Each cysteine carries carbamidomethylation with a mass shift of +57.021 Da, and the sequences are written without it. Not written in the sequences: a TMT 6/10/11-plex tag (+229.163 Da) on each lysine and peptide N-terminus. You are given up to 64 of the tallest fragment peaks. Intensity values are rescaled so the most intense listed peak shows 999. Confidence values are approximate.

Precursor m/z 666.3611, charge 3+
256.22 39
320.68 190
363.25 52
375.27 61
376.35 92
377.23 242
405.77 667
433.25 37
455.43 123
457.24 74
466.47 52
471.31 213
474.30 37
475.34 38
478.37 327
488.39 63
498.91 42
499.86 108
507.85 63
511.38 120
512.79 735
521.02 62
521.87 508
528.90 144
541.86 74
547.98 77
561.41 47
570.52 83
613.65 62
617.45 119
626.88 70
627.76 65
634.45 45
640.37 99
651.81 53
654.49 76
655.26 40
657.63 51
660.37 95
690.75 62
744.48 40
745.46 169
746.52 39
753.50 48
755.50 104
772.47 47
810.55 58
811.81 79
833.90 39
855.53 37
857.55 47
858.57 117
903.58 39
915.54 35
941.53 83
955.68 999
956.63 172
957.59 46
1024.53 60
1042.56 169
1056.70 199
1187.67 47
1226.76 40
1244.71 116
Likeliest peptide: SGHELGMTPLQELSLR
P(correct): 0.99
PTMs: only the fixed ones; Chemical formula: C83[13C]4H146N23[15N]O27S; Calculated mass: 1996.0615 Da; Explained intensity: 77%; Bonds covered: 12 of 15; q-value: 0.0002; Protein match: Brefeldin A-inhibited guanine nucleotide-exchange protein 2 (ARFGEF2, Q9Y6D5); Position in protein: 545-560; Organism: Homo sapiens; Stretches of unproven order: S1-H3, L15-R16
Fragment annotation: 256.22 -> b3(2+), 320.68 -> b4(2+), 375.27 -> y3, 377.23 -> b5(2+), 405.77 -> b6(2+), 471.31 -> y4-17 or b7(2+), 478.37 -> y8(2+), 488.39 -> y4, 511.38 -> b3, 512.79 -> b8-18(2+), 521.87 -> b8(2+), 528.90 -> y9(2+), 570.52 -> b9(2+), 617.45 -> y5, 626.88 -> b10(2+), 640.37 -> b4, 660.37 -> p-18(3+), 745.46 -> y6, 753.50 -> b5, 755.50 -> b12(2+), 810.55 -> b6, 855.53 -> b14(2+), 858.57 -> y7, 941.53 -> b7, 955.68 -> y8, 956.63 -> y8 13C, 1024.53 -> b8-18, 1042.56 -> b8, 1056.70 -> y9, 1187.67 -> y10, 1244.71 -> y11

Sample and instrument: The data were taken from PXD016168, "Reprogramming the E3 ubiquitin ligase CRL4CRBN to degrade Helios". This one is from Homo sapiens. Recorded for this sample: run type: fraction series; strain: Jurkat; material: cells; health: T-cell acute lymphoblastic leukemia cell line; time: 4 hours; tmt channels: vehicle (DMSO) x3, ALV1 1 µM, ALV2 1 µM; fraction: 24. Digested with trypsin. Peptides were fragmented with CID and the spectra were recorded on Orbitrap Fusion Lumos. Fragments were measured at unit resolution, so match them within 0.5 m/z.